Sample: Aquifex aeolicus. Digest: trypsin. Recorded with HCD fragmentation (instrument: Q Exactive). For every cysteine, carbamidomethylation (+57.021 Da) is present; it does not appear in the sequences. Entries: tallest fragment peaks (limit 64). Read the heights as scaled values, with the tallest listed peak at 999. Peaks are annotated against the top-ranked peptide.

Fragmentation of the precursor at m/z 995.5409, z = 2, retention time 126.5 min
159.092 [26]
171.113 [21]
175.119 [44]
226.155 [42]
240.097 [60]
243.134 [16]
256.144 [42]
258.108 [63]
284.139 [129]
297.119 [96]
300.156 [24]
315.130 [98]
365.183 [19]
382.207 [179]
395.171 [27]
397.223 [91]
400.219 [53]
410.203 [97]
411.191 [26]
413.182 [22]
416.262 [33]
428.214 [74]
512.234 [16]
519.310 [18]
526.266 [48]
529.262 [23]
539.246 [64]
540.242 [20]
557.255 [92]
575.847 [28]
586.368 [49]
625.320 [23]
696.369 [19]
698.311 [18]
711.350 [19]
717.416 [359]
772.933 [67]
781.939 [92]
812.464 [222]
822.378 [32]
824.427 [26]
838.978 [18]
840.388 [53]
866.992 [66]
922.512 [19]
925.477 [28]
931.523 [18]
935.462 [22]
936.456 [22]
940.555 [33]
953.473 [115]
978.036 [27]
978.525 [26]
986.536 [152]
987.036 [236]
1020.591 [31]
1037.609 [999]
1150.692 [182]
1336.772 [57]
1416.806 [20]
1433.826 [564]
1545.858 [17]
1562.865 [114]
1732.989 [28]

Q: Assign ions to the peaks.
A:
* 159.092 = immonium W
* 171.113 = int GI
* 175.119 = y1
* 226.155 = int PK
* 240.097 = b2-H2O
* 243.134 = int IE
* 256.144 = int PW-CO
* 258.108 = b2
* 284.139 = int PW
* 297.119 = b3-H2O
* 300.156 = int GIE
* 315.130 = b3
* 395.171 = int EPW-H2O
* 397.223 = int PWL
* 400.219 = a4
* 410.203 = b4-H2O
* 411.191 = b4-NH3
* 413.182 = int EPW
* 416.262 = y3
* 428.214 = b4
* 519.310 = y9^2
* 526.266 = int IEPW
* 529.262 = a5
* 539.246 = b5-H2O
* 557.255 = b5
* 575.847 = y10^2
* 586.368 = y5
* 717.416 = y12^2
* 772.933 = y13-H2O^2
* 781.939 = y13^2
* 812.464 = y7
* 822.378 = b7-H2O
* 840.388 = b7
* 866.992 = y15^2
* 922.512 = y16-NH3^2
* 925.477 = a8
* 935.462 = b8-H2O
* 940.555 = y8
* 953.473 = b8
* 986.536 = precursor-H2O^2
* 987.036 = precursor-NH3^2
* 1020.591 = y9-NH3
* 1037.609 = y9
* 1150.692 = y10
* 1336.772 = y11
* 1416.806 = y12-NH3
* 1433.826 = y12
* 1562.865 = y13
* 1732.989 = y15

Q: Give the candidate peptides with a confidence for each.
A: EQGIEPWLPKPEAVLQR (99%)